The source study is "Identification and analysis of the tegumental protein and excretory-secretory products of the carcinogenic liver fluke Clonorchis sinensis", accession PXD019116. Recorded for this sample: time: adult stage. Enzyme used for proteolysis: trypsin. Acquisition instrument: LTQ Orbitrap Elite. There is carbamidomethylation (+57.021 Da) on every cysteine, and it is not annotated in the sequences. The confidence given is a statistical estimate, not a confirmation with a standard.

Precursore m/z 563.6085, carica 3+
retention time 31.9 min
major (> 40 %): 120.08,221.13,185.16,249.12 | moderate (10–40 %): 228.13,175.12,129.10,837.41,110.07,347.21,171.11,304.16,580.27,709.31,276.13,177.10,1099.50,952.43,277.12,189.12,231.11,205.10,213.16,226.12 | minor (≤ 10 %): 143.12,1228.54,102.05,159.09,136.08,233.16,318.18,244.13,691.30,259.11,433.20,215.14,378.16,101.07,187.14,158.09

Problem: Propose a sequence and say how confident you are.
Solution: {"VITFEFDKEFEER": 0.99}

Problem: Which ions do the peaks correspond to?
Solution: imm. E at 102.05, imm. F at 120.08, y1-17 at 158.09, y1 at 175.12, a2 at 185.16, internal IT-28 at 187.14, b2 at 213.16, internal IT at 215.14, internal TF-28 at 221.13, internal TF-18 at 231.11, internal DK at 244.13, internal TF at 249.12, internal FE-18 at 259.11, internal FE at 277.12, y2 at 304.16, internal TFE at 378.16, y3 at 433.20, y4 at 580.27, y5-18 at 691.30, y5 at 709.31, y6 at 837.41, y7 at 952.43, y8 at 1099.50, y9 at 1228.54

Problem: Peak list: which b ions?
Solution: b2.

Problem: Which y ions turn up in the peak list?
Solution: y1, y2, y3, y4, y5, y6, y7, y8 and y9.